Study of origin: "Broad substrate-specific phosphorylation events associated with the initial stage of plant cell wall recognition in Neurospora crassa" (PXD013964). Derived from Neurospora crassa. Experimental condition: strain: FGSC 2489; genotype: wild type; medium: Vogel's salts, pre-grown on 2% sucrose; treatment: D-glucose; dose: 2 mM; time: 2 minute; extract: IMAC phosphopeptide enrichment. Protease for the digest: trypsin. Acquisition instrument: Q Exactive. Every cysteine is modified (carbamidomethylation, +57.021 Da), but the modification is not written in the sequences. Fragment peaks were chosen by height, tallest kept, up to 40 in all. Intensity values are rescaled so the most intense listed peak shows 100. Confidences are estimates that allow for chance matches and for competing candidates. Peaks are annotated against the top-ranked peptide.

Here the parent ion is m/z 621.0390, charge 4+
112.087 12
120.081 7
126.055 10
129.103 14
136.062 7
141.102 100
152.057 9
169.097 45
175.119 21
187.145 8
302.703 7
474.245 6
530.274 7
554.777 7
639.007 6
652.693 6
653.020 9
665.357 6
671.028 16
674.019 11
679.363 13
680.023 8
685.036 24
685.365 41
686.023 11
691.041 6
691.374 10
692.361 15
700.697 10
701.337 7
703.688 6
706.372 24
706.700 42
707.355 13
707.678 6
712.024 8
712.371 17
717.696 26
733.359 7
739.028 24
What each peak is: 175.12 [y1], 169.10 [b2], 474.25 [y8-H3PO4 2+], 141.10 [a2], 112.09 [Imm-R-NH3]
Call: APPPGM(ox)VRPPPRS(ph)PS(ph)PDRTHR (uncertain, 40%); or APPPGM(ox)VRPPPRS(ph)PSPDRT(ph)HR (outside chance, 15%); or something else (uncertain, 45%)
The fragments leave the site open.
Neutral mass: 2480.127 Da